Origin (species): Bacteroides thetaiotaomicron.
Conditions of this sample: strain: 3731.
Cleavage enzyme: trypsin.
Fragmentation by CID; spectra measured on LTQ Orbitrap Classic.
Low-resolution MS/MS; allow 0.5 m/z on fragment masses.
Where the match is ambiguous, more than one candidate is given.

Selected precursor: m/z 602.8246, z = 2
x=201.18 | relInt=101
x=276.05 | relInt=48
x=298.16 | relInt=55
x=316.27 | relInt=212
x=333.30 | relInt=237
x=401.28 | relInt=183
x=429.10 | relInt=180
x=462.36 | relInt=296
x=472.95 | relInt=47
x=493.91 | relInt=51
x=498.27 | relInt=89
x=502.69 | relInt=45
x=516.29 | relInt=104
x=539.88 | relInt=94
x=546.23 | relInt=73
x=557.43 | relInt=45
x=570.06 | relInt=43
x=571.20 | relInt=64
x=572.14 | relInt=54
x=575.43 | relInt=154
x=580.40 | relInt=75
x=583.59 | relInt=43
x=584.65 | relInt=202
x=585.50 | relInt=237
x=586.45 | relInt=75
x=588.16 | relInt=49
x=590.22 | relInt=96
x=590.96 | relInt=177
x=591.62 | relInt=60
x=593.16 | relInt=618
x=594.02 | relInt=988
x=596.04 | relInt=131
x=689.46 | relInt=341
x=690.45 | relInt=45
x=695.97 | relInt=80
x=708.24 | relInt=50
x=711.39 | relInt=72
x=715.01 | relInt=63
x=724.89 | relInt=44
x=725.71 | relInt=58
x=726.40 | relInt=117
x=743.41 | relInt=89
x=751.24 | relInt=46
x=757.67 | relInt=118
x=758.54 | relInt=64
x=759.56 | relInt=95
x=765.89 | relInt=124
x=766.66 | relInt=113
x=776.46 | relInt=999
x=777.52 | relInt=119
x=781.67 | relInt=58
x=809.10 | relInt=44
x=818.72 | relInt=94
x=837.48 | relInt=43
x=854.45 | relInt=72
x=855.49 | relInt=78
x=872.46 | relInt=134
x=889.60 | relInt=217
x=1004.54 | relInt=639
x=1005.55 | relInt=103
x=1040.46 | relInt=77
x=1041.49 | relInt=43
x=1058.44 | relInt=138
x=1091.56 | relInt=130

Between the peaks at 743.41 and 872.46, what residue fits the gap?
The two peaks differ by 129.05; this matches glutamate (E), residue mass 129.04.

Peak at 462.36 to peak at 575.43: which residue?
The step is 113.07; leucine or isoleucine (L/I) has residue mass 113.08 and matches it.

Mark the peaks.
333.30  y3 +SVK
462.36  y4 +E
575.43  y5 +L
689.46  y6 +N
776.46  y7 +S
889.60  y8 +L
1004.54  y9 +D
1091.56  y10 +S
546.23  y10^2
201.18  b2 +LS
516.29  b5 +DLS
743.41  b7 +NL
872.46  b8 +E
1058.44  b10 +SV
557.43  y5-18
298.16  b3-18
498.27  b5-18
726.40  b7-17
854.45  b8-18
855.49  b8-17
401.28  a4
316.27  b3 or y3-17
594.02  p-18^2
690.45  y6 13C
777.52  y7 13C
1005.55  y9 13C

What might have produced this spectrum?
LSDLSNLESVK
Confidence: confident, 99%

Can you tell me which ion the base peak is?
m/z 776.46 is labelled y7, which refers to the last 7 residues (SNLESVK), charge 1+.

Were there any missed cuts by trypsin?
Missed sites: 0.